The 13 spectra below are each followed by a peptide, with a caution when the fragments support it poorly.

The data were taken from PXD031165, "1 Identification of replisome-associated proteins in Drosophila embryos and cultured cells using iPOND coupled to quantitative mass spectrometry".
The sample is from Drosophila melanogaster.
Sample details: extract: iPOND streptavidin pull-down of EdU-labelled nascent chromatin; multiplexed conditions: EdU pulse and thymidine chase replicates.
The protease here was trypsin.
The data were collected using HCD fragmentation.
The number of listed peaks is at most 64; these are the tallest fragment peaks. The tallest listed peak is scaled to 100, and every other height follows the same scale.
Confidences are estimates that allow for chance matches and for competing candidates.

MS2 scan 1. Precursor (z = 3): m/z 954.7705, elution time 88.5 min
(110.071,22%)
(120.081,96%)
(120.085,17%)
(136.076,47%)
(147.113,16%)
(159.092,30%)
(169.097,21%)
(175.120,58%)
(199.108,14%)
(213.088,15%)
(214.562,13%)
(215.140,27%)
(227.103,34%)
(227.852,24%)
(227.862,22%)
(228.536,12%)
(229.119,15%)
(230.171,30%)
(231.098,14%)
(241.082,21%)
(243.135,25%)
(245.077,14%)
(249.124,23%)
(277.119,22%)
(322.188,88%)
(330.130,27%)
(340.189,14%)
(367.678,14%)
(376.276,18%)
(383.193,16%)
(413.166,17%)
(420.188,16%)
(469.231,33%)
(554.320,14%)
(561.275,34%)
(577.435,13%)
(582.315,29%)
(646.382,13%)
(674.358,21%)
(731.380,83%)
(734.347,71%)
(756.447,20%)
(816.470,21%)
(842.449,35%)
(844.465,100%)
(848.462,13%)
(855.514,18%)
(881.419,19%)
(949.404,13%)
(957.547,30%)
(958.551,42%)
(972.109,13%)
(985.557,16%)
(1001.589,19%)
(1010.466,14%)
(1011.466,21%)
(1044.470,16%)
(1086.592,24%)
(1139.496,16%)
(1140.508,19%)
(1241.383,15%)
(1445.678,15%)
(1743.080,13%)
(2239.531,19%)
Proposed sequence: [+229.1629]-SEDLGLLEEDDEFEEFPAEDFR picked at isotope +2 (prob. 0.99)
Monoisotopic mass: 2859.2813 Da | Cleavages seen: 13 of 21
Explained peaks: 120.081 is imm F, 169.097 is int PA, 175.120 is y1, 215.140 is int LE-CO, 229.119 is int DL, 230.171 is intact tag, 243.135 is int LE, 245.077 is int ED, 249.124 is int EF-CO, 277.119 is int EF, 322.188 is y2, 367.678 is y6²⁺, 413.166 is int PAED, 420.188 is y3-NH3, 561.275 is b3, 674.358 is b4, 731.380 is b5, 734.347 is y6, 816.470 is a6, 844.465 is b6, 881.419 is y7, 957.547 is b7, 958.551 is b7 isotope, 1010.466 is y8, 1011.466 is y8 isotope, 1086.592 is b8, 1139.496 is y9, 1140.508 is y9 isotope, 1445.678 is b11

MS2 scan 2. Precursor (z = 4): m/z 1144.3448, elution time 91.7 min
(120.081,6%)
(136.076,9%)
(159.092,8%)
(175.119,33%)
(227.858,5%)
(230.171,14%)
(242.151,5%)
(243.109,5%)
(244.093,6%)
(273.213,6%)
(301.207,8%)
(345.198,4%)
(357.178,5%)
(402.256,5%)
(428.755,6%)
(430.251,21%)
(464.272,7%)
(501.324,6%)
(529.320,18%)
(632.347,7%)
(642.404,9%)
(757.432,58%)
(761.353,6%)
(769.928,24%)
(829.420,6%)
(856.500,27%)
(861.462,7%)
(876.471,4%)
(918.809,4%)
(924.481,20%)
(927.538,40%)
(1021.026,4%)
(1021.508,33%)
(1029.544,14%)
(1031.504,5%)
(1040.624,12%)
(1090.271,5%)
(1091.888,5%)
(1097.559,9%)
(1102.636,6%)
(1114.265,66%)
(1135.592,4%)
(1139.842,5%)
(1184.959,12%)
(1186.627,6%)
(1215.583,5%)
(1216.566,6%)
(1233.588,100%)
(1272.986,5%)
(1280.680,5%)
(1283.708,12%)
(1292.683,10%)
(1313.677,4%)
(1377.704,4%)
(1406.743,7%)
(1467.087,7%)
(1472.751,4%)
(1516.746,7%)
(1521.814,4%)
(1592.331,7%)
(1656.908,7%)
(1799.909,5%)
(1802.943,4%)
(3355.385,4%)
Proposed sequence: [+229.1629]-AEVLDVALQDQIYDQLAQLRPRPSIYDPDFIAANQSDR picked at isotope +1 (prob. 0.90)
Monoisotopic mass: 4572.3452 Da | Cleavages seen: 15 of 37
Explained peaks: 120.081 is imm F, 136.076 is imm Y, 175.119 is y1, 230.171 is intact tag, 242.151 is int LQ, 243.109 is int NQ, 244.093 is int QD, 273.213 is a1, 301.207 is b1, 357.178 is int LQD, 402.256 is a2, 430.251 is b2, 501.324 is a3, 529.320 is b3, 642.404 is b4, 757.432 is b5, 761.353 is y7, 856.500 is b6, 924.481 is y24³⁺, 927.538 is b7, 1021.508 is y9, 1031.504 is y18²⁺, 1040.624 is b8, 1097.559 is y28³⁺, 1114.265 is b27³⁺, 1139.842 is parent-NH3⁴⁺, 1184.959 is b29³⁺, 1215.583 is y11-H2O, 1216.566 is y11-NH3, 1233.588 is y11, 1272.986 is y33³⁺, 1283.708 is b10, 1313.677 is y23-NH3²⁺, 1377.704 is y24-NH3²⁺, 1467.087 is b37³⁺, 1516.746 is y26-NH3²⁺, 1802.943 is b14

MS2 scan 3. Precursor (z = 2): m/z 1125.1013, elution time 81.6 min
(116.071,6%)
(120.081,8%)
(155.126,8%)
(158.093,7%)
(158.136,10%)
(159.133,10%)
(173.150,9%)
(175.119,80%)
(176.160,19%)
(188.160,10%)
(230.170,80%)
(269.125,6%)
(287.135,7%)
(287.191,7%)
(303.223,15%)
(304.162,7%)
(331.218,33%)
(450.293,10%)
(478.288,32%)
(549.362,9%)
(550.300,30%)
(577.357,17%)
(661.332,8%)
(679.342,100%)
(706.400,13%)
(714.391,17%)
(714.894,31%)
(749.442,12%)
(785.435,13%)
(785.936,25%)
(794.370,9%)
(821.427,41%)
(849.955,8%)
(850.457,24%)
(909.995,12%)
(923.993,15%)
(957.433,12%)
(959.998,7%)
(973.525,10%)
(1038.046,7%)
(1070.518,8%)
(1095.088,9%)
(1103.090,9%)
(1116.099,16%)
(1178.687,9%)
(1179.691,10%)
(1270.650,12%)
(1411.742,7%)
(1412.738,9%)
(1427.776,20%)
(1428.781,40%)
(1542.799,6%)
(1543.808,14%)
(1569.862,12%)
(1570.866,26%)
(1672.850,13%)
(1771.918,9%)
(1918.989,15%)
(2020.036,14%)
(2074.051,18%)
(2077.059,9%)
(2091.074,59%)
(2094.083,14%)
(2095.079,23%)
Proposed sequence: [+229.1629]-TFVEDK[+229.1629]IYDEFVER picked at isotope +1 (prob. 0.99)
Monoisotopic mass: 2247.1829 Da | Cleavages seen: 12 of 13
Explained peaks: 120.081 is imm F, 158.093 is y1-NH3, 175.119 is y1, 230.170 is intact tag, 287.135 is y2-NH3, 303.223 is a1, 304.162 is y2, 331.218 is b1, 450.293 is a2, 478.288 is b2, 549.362 is a3, 550.300 is y4, 577.357 is b3, 661.332 is y5-H2O, 679.342 is y5, 706.400 is b4, 714.391 is y9²⁺, 714.894 is y9²⁺ isotope, 749.442 is int DK[+229.1629]IY, 785.435 is b9²⁺, 785.936 is b9²⁺ isotope, 794.370 is y6, 821.427 is b5, 849.955 is b10²⁺, 850.457 is b10²⁺ isotope, 957.433 is y7, 1070.518 is y8, 1178.687 is b6, 1179.691 is b6 isotope, 1427.776 is y9, 1428.781 is y9 isotope, 1542.799 is y10, 1543.808 is y10 isotope, 1569.862 is b9, 1570.866 is b9 isotope

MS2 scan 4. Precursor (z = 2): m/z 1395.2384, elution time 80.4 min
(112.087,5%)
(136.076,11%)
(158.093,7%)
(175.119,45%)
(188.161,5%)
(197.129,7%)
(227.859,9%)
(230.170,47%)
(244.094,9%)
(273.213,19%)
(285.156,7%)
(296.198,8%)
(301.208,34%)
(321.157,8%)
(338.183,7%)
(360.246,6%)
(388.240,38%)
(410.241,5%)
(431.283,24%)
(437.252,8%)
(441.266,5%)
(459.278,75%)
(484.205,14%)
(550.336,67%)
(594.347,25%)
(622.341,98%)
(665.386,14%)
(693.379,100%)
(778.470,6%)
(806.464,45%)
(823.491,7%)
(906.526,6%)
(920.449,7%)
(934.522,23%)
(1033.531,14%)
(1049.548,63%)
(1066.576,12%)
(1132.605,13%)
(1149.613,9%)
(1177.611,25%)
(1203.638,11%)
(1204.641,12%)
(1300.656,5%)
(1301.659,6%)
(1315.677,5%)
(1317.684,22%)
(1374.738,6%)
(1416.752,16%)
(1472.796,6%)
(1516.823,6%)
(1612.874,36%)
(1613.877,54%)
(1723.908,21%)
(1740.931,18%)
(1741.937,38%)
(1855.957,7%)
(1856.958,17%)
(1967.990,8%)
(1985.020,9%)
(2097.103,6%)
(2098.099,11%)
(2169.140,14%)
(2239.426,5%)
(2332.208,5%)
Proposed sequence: [+229.1629]-ASAYALQDQPVVNAVID[-18.0106]GTDIVYR (prob. 0.40); or [+229.1629]-ASAYALQDQPVVNAVIDGTD[-18.0106]IVYR (prob. 0.40); or [+229.1629]-ASAYALQDQPVVNAVIDGT[-18.0106]DIVYR (prob. 0.10)
Explained peaks for the leading candidate: 112.087 is imm R-NH3, 136.076 is imm Y, 158.093 is y1-NH3, 175.119 is y1, 197.129 is int PV, 230.170 is intact tag, 244.094 is int QD, 273.213 is a1, 285.156 is int VNA, 296.198 is int PVV, 301.208 is b1, 321.157 is y2-NH3, 338.183 is y2, 360.246 is a2, 388.240 is b2, 410.241 is int PVVN, 431.283 is a3, 437.252 is y3, 441.266 is b3-H2O, 459.278 is b3, 550.336 is y4, 594.347 is a4, 622.341 is b4, 665.386 is a5, 693.379 is b5, 778.470 is a6, 806.464 is b6, 906.526 is a7, 920.449 is y8, 934.522 is b7, 1033.531 is y9, 1049.548 is b8, 1132.605 is y10, 1149.613 is a9, 1177.611 is b9, 1203.638 is y11, 1204.641 is y11 isotope, 1300.656 is y12-NH3, 1301.659 is y12-NH3 isotope, 1317.684 is y12, 1416.752 is y13, 1472.796 is b12, 1612.874 is y15, 1613.877 is y15 isotope, 1723.908 is y16-NH3, 1740.931 is y16, 1741.937 is y16 isotope, 1855.957 is y17, 2097.103 is y19, 2098.099 is y19 isotope

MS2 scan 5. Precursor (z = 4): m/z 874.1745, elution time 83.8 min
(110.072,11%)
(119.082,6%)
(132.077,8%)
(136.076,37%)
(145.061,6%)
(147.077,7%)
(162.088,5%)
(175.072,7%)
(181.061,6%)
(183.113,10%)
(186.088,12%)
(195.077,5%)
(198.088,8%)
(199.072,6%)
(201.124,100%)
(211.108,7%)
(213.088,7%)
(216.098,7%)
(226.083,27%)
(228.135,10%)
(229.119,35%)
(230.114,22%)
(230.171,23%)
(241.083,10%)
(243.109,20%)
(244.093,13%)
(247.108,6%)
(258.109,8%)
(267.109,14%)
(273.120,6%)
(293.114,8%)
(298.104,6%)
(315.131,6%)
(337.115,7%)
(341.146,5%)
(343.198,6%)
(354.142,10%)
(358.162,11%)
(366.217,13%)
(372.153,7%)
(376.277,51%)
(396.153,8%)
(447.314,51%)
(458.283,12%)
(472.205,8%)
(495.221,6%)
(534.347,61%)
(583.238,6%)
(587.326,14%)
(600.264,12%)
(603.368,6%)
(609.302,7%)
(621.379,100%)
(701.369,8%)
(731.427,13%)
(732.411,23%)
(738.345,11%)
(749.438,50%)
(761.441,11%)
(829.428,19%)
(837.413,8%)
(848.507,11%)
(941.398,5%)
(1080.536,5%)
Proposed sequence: DIENQYETQITQIEHEVSSSGQEVQSSAK[+229.1629] (prob. 0.90)
Monoisotopic mass: 3492.6695 Da | Precursor error: -0.2 ppm | Cleavages seen: 10 of 28
Explained peaks: 110.072 is imm H, 136.076 is imm Y, 145.061 is int SG, 147.077 is int SS-CO, 175.072 is int SS, 186.088 is int GQ, 198.088 is int QS-H2O, 201.124 is a2, 211.108 is b2-H2O, 216.098 is int QS, 226.083 is int EN-H2O, 228.135 is int VQ, 229.119 is b2, 230.114 is int TQ, 230.171 is intact tag, 243.109 is int NQ, 244.093 is int EN, 258.109 is int QE, 267.109 is int EH, 273.120 is int SGQ, 293.114 is int YE, 315.131 is int GQE, 343.198 is int TQI, 354.142 is int ENQ-H2O, 358.162 is b3, 366.217 is y5-H2O²⁺, 372.153 is int ENQ, 376.277 is y1, 396.153 is int EHE, 447.314 is y2, 472.205 is b4, 495.221 is int EHEV, 534.347 is y3, 583.238 is b5-NH3, 600.264 is b5, 603.368 is y4-H2O, 621.379 is y4, 731.427 is y5-H2O, 732.411 is y5-NH3, 749.438 is y5, 848.507 is y6

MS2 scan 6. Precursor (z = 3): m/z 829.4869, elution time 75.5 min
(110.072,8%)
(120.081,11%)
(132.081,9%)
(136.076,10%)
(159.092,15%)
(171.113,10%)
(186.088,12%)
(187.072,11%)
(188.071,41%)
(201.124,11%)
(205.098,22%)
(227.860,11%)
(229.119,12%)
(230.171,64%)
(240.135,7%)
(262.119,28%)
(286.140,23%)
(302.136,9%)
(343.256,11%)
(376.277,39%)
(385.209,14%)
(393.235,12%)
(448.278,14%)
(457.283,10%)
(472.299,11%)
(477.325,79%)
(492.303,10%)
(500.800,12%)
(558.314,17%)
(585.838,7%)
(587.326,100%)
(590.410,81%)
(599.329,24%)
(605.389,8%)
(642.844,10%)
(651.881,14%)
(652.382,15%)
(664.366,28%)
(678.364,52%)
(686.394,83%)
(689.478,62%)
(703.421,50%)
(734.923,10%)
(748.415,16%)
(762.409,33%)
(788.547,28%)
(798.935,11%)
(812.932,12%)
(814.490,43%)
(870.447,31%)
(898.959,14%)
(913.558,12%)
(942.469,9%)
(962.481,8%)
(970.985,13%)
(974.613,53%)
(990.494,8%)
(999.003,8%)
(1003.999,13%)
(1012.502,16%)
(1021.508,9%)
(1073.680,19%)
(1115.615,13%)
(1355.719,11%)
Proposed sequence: LEDVK[+229.1629]VSDLGQVGEVVITK[+229.1629] (prob. 0.99)
Monoisotopic mass: 2485.4409 Da | Precursor error: -0.8 ppm | Cleavages seen: 11 of 18
Explained peaks: 230.171 is intact tag, 286.140 is int DLG, 302.136 is int VSD, 376.277 is y1, 385.209 is int VGEV, 448.278 is b6-H2O²⁺, 457.283 is b6²⁺, 477.325 is y2, 500.800 is b7²⁺, 558.314 is b8²⁺, 590.410 is y3, 689.478 is y4, 748.415 is b12-NH3²⁺, 788.547 is y5, 814.490 is b5, 913.558 is b6, 974.613 is y7, 1073.680 is y8, 1115.615 is b8

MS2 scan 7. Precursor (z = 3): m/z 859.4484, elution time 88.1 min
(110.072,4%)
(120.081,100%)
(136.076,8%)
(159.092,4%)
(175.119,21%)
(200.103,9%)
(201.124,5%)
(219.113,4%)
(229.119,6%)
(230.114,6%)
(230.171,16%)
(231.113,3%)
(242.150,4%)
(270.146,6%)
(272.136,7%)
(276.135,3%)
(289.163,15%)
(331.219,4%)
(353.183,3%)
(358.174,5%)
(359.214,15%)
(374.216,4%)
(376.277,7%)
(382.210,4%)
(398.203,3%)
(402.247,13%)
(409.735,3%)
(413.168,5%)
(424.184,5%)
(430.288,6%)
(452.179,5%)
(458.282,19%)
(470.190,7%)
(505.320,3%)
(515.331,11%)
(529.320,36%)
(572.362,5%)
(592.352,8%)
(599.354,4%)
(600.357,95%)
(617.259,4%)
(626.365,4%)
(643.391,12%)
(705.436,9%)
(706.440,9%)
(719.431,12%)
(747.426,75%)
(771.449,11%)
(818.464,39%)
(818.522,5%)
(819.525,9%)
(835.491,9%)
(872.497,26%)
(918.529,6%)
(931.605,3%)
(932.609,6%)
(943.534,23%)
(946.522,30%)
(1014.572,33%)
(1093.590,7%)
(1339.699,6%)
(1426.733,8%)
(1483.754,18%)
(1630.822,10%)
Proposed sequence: [+229.1629]-EVAAFAQFGSDLD[-18.0106]AATQQLLNR (prob. 0.45); or [+229.1629]-EVAAFAQFGSD[-18.0106]LDAATQQLLNR (prob. 0.40)
Explained peaks for the leading candidate: 120.081 is imm F, 175.119 is y1, 200.103 is int AQ, 201.124 is int DL-CO, 219.113 is int AF, 229.119 is int DL, 230.114 is int TQ, 230.171 is intact tag, 242.150 is int QL, 272.136 is y2-NH3, 276.135 is int QF, 289.163 is y2, 331.219 is a1, 353.183 is int LD[-18.0106]AA, 358.174 is int TQQ, 359.214 is b1, 402.247 is y3, 413.168 is int SDLD[-18.0106], 430.288 is a2, 458.282 is b2, 515.331 is y4, 529.320 is b3, 572.362 is a4, 600.357 is b4, 626.365 is y5-NH3, 643.391 is y5, 719.431 is a5, 747.426 is b5, 771.449 is y6, 818.464 is b6, 872.497 is y7, 918.529 is a7, 943.534 is y8, 946.522 is b7, 1014.572 is y9, 1093.590 is b8, 1339.699 is y12, 1426.733 is y13, 1483.754 is y14, 1630.822 is y15

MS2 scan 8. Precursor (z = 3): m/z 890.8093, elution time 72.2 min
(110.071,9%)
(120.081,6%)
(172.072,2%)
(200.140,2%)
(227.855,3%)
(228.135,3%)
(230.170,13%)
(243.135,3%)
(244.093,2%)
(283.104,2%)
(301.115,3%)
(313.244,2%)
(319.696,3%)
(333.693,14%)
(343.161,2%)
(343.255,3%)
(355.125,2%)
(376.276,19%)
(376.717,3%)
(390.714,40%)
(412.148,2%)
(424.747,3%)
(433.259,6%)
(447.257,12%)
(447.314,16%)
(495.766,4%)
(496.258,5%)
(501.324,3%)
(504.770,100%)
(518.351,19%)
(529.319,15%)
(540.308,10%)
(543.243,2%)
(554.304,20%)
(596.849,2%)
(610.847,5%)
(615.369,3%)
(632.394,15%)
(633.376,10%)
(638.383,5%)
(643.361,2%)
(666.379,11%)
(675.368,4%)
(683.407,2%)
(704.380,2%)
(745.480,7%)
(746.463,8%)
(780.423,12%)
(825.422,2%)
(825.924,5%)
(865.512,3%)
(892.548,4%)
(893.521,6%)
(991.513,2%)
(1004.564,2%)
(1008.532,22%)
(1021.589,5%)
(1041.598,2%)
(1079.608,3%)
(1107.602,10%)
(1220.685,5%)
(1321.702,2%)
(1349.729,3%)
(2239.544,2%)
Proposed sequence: [+229.1629]-LGEHNIDVLEGNEQ[+0.9840]FINAAK[+229.1629] (prob. 0.75); or [+229.1629]-LGEHNIDVLEGNEQFIN[+0.9840]AAK[+229.1629] (prob. 0.25)
Explained peaks for the leading candidate: 110.071 is imm H, 120.081 is imm F, 172.072 is int GN, 200.140 is int NI-CO, 228.135 is int NI, 230.170 is intact tag, 243.135 is int LE, 244.093 is int NE, 283.104 is int EGN-H2O, 301.115 is int EGN, 333.693 is b4²⁺, 343.161 is int NID, 343.255 is b1, 376.276 is y1, 390.714 is b5²⁺, 447.257 is b6²⁺, 447.314 is y2, 495.766 is b7-H2O²⁺, 496.258 is b7-NH3²⁺, 501.324 is a3, 504.770 is b7²⁺, 518.351 is y3, 529.319 is b3, 554.304 is b8²⁺, 610.847 is b9²⁺, 615.369 is y4-NH3, 632.394 is y4, 638.383 is a4, 666.379 is b4, 675.368 is b10²⁺, 745.480 is y5, 780.423 is b5, 825.422 is b13²⁺, 892.548 is y6, 991.513 is b7-NH3, 1004.564 is y7-NH3, 1008.532 is b7, 1021.589 is y7, 1079.608 is a8, 1107.602 is b8, 1220.685 is b9, 1321.702 is y10, 1349.729 is b10

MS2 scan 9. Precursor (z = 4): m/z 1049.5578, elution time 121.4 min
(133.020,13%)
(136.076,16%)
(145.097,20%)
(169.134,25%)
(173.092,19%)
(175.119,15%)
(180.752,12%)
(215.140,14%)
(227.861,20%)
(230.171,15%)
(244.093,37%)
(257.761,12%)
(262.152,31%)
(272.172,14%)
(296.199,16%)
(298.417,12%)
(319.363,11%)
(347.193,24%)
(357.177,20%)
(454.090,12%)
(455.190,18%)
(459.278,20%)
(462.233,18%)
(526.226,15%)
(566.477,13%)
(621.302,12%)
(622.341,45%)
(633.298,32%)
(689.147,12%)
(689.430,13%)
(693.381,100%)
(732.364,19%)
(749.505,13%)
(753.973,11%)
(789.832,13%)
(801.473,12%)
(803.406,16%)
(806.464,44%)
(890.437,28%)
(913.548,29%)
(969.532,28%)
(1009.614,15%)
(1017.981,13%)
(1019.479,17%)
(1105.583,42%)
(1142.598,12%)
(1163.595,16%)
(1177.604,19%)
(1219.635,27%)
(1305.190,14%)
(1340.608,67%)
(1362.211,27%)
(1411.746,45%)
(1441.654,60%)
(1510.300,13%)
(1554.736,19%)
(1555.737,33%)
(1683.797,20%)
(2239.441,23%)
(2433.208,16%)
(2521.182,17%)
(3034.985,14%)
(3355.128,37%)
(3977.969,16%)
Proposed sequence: [+229.1629]-ASAYALQDQPVVNAVIDGTDIVYRDYVDISVAVATPR picked at isotope +1 (prob. 0.85); or none of these (prob. 0.15)
Monoisotopic mass: 4193.1847 Da | Cleavages seen: 10 of 36
Explained peaks: 136.076 is imm Y, 175.119 is y1, 230.171 is intact tag, 272.172 is y2, 296.199 is int PVV, 357.177 is int LQD, 459.278 is b3, 622.341 is b4, 693.381 is b5, 806.464 is b6, 913.548 is y9, 1105.583 is y20²⁺, 1177.604 is b9, 1219.635 is y22²⁺

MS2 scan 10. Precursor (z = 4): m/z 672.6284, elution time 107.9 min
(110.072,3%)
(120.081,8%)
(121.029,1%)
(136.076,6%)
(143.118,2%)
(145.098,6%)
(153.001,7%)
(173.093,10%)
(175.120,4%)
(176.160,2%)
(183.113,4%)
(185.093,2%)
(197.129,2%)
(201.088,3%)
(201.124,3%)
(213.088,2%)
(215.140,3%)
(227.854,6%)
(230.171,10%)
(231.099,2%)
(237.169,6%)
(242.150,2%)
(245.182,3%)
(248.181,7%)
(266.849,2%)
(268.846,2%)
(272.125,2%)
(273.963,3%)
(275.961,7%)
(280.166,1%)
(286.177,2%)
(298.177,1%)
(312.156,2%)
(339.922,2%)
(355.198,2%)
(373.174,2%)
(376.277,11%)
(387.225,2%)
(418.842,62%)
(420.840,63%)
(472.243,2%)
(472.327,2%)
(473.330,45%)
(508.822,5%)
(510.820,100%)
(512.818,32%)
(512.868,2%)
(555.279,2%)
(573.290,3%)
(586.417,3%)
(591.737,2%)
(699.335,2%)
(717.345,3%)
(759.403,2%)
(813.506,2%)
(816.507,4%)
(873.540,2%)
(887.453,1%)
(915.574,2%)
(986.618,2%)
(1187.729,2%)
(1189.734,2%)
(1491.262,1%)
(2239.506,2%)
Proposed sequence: TAITDASGVASLLTTAEAVVTEIPK[+229.1629] (prob. 0.90)
Monoisotopic mass: 2686.4843 Da | Precursor error: +0.1 ppm | Cleavages seen: 11 of 24
Explained peaks: 145.098 is a2, 173.093 is b2, 230.171 is intact tag, 237.169 is y2²⁺, 272.125 is int AEA, 286.177 is b3, 373.174 is int TAEA, 376.277 is y1, 387.225 is b4, 473.330 is y2, 555.279 is b6-H2O, 573.290 is b6, 586.417 is y3, 699.335 is b8-H2O, 717.345 is b8, 816.507 is y5, 887.453 is b10, 915.574 is y6

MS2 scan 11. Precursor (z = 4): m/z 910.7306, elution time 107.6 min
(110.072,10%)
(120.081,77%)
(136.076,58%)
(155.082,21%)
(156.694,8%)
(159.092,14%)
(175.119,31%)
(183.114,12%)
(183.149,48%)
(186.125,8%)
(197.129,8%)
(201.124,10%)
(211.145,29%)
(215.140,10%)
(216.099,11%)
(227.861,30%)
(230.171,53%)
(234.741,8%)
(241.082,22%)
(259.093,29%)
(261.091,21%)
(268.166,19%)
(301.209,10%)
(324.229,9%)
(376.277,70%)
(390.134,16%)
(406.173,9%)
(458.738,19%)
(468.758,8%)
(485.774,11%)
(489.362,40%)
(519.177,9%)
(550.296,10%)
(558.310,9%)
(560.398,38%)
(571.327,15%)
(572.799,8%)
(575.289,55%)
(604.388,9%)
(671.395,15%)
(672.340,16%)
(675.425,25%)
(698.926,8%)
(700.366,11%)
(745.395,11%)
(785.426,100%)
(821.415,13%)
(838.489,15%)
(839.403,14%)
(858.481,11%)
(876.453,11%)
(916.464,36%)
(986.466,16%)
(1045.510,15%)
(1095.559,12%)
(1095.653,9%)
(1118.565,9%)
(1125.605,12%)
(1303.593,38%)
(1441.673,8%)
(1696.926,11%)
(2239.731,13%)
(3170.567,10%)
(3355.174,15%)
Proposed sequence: [+229.1629]-ETDPIMEEEIFGPILPIFNVESAYDAIK[+229.1629] picked at isotope +1 (prob. 0.90)
Monoisotopic mass: 3637.8883 Da | Cleavages seen: 12 of 27
Explained peaks: 120.081 is imm F, 136.076 is imm Y, 155.082 is int GP, 183.149 is int PI-CO, 211.145 is int PI, 230.171 is intact tag, 241.082 is int EE-H2O, 259.093 is int EE, 261.091 is int ME, 268.166 is int GPI, 324.229 is int PIL, 376.277 is y1, 390.134 is int MEE, 489.362 is y2, 519.177 is int MEEE, 560.398 is y3, 571.327 is int PIFNV, 575.289 is b3, 672.340 is b4, 675.425 is y4, 700.366 is int PIFNVE, 785.426 is b5, 838.489 is y5, 916.464 is b6, 1045.510 is b7, 1125.605 is y8, 1303.593 is b9

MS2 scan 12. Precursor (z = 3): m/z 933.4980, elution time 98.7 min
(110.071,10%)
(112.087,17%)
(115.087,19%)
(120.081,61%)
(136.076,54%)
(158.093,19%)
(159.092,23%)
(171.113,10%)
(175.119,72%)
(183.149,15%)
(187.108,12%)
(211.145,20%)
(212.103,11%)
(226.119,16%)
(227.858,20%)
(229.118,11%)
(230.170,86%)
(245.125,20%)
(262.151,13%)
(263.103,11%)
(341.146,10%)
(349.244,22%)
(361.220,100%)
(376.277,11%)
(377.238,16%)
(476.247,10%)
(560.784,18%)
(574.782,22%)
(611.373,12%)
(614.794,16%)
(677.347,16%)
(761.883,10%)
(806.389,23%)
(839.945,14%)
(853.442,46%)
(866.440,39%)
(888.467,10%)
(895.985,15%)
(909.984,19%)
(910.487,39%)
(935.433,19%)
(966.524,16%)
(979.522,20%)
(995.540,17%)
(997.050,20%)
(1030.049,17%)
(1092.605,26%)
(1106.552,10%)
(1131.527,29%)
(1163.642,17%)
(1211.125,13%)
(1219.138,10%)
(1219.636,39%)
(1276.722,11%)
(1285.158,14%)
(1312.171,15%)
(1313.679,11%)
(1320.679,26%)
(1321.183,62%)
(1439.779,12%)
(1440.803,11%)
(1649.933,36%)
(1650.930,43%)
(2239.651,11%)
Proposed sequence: [+229.1629]-FNGEEEGRPLYLALLGSVFDVSR picked at isotope +1 (prob. 0.99)
Monoisotopic mass: 2796.4649 Da | Cleavages seen: 15 of 22
Explained peaks: 112.087 is imm R-NH3, 120.081 is imm F, 136.076 is imm Y, 158.093 is y1-NH3, 171.113 is int LG, 175.119 is y1, 183.149 is int PL-CO, 187.108 is int SV, 211.145 is int PL, 230.170 is intact tag, 245.125 is y2-NH3, 262.151 is y2, 263.103 is int FD, 349.244 is a1, 361.220 is y3, 377.238 is b1, 476.247 is y4, 574.782 is b8²⁺, 614.794 is b9-NH3²⁺, 677.347 is b4, 806.389 is b5, 853.442 is b13²⁺, 866.440 is y8, 909.984 is b14²⁺, 910.487 is b14²⁺ isotope, 935.433 is b6, 966.524 is b15²⁺, 979.522 is y9, 1030.049 is b17-NH3²⁺, 1092.605 is y10, 1131.527 is b8-NH3, 1163.642 is y11, 1211.125 is y22²⁺, 1219.138 is b20²⁺, 1219.636 is b20²⁺ isotope, 1276.722 is y12, 1439.779 is y13, 1649.933 is y15, 1650.930 is y15 isotope

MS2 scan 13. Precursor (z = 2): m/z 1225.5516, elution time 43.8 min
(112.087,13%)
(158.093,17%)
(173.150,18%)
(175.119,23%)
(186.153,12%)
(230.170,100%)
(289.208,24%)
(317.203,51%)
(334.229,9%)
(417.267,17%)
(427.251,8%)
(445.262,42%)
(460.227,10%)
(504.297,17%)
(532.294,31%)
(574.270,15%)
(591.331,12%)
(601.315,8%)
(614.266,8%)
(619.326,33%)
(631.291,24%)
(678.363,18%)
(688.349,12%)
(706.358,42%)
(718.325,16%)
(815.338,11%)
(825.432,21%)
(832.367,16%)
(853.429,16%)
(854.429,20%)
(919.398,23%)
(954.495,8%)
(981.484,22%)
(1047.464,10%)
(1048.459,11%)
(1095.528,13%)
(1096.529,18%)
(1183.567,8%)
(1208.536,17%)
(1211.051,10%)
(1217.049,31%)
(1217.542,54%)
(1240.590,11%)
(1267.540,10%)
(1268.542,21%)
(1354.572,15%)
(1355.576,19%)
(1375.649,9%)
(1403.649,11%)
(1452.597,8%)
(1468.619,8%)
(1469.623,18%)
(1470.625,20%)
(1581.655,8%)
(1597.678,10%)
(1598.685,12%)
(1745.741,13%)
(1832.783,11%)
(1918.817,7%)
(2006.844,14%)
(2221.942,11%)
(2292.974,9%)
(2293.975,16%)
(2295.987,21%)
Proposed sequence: [+229.1629]-SQSSSFQNSGYQSNSGGGGGGGGR picked at isotope +1 (prob. 0.99)
Monoisotopic mass: 2448.0853 Da | Cleavages seen: 17 of 23
Explained peaks: 112.087 is imm R-NH3, 158.093 is y1-NH3, 175.119 is y1, 230.170 is intact tag, 289.208 is a1, 317.203 is b1, 417.267 is a2, 427.251 is b2-H2O, 445.262 is b2, 460.227 is y6, 504.297 is a3, 532.294 is b3, 574.270 is y8, 591.331 is a4, 601.315 is b4-H2O, 614.266 is y9-NH3, 619.326 is b4, 631.291 is y9, 678.363 is a5, 688.349 is b5-H2O, 706.358 is b5, 718.325 is y10, 815.338 is y11-NH3, 825.432 is a6, 832.367 is y11, 853.429 is b6, 854.429 is b6 isotope, 919.398 is y12, 981.484 is b7, 1047.464 is y13, 1048.459 is y13 isotope, 1095.528 is b8, 1096.529 is b8 isotope, 1267.540 is y15, 1268.542 is y15 isotope, 1354.572 is y16, 1355.576 is y16 isotope, 1468.619 is y17, 1469.623 is y17 isotope, 1470.625 is y17 2nd isotope